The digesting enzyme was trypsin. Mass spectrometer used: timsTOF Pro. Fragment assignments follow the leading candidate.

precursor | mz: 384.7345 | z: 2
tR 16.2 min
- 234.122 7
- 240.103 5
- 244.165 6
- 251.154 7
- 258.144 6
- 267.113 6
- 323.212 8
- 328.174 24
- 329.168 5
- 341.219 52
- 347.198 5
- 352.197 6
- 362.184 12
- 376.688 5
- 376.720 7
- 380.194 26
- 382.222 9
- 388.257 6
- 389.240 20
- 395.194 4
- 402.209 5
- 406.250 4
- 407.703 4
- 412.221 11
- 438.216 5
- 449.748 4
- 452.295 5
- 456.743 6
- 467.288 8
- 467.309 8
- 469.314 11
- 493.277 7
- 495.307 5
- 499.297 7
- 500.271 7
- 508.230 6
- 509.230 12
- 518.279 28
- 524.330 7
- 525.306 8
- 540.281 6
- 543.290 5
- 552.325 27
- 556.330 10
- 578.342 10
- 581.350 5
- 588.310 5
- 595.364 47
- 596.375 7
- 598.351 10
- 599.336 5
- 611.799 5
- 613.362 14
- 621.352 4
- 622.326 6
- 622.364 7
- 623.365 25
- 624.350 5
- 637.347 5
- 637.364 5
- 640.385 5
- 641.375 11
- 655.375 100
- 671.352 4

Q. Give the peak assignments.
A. {"y6": 655.38, "y3": 341.22, "internal-NSLP": 412.22, "b5": 525.31, "b6": 622.36, "y2": 244.17, "y6-H2O": 637.36}

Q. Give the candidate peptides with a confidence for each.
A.
- INSLPPK, probable, 85%
- something unlisted, unlikely, 15%
Looks chimeric with: RPQIGAK [z=2] - b3 382.22, y4 388.26, b4 495.31, b5 552.33, b6 623.37